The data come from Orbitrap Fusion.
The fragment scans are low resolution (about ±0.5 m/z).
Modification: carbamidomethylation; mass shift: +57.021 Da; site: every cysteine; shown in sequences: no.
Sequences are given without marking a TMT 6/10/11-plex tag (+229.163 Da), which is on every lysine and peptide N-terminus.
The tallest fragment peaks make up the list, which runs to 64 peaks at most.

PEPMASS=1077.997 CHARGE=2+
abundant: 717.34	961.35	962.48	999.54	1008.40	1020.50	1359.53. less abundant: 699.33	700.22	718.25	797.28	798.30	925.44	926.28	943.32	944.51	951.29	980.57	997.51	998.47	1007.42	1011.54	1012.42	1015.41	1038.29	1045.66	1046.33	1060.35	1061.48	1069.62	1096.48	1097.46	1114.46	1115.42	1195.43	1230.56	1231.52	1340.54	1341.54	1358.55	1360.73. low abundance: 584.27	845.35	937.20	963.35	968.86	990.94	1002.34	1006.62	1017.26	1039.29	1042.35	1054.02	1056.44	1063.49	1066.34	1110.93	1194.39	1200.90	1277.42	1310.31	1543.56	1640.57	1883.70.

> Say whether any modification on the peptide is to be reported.
Yes. Present: phosphorylation on S3.

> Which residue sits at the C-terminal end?
R, that is, arginine.

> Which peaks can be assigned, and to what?
y8 961.35 | y11 +PGD 1230.56 | y13 +GA 1358.55 | y15 +S(+79.97)D 1640.57 | b4 797.28 | b6 +GA 925.44 | b9 +PGD 1194.39 | b16(2+) 990.94 | y13-H2O 1340.54 | b3-H3PO4 584.27 | b9-H3PO4 1096.48 | b4-H3PO4 or b12-H3PO4(2+) 699.33

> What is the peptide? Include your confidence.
{"RES(+79.97)DGAPGDLTSLENER": "fairly high, 95%"}

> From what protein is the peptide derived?
Sorbin and SH3 domain-containing protein 1 (SORBS1, Q9BX66), residues 663 to 679.